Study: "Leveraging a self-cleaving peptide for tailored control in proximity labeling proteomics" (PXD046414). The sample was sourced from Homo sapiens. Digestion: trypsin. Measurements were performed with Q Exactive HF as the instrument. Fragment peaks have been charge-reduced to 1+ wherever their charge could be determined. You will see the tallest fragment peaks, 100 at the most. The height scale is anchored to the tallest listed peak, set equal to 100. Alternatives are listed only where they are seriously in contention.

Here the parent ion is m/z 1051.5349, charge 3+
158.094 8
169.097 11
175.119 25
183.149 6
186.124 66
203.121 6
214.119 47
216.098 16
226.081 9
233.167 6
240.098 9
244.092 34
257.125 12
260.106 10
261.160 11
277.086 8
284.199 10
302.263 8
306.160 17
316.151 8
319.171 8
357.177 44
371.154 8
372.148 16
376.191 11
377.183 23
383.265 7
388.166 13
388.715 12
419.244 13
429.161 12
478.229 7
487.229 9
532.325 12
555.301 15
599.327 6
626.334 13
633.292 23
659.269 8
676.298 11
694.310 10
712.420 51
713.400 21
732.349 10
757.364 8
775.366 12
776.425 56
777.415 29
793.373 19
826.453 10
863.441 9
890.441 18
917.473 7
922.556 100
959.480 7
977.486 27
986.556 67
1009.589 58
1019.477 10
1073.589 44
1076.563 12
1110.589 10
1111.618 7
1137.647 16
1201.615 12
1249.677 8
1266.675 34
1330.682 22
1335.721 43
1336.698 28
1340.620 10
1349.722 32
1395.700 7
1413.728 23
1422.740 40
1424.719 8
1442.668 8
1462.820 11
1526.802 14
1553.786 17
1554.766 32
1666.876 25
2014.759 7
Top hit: NVYTSEVLAVVMQQLM[Oxidation]EQSPLPM[Oxidation]LLMR, 75%; NVYTSEVLAVVM[Oxidation]QQLMEQSPLPM[Oxidation]LLMR, 20%
These differ only in where the modification sits.
Protein match: Symplekin (SYMPK, Q92797) | Protein positions: 974-1000
Explained peaks for the leading candidate:
158.094  y1-NH3
175.119  y1
186.124  a2
214.119  b2
284.199  VLA internal
306.160  y2
316.151  SEV internal
377.183  b3
383.265  VLAV internal
388.166  MQQ internal
388.715  y6++
419.244  y3
478.229  b4
532.325  y4
676.298  b6-H2O
694.310  b6
712.420  y6-CH4SO
775.366  b7-H2O
776.425  y6
793.373  b7
922.556  y8-CH4SO
959.480  b9-H2O
977.486  b9
986.556  y8
1009.589  y9-CH4SO
1073.589  y9
1076.563  b10
1137.647  y10-CH4SO
1330.682  y11
1413.728  y12-CH4SO
1526.802  y13-CH4SO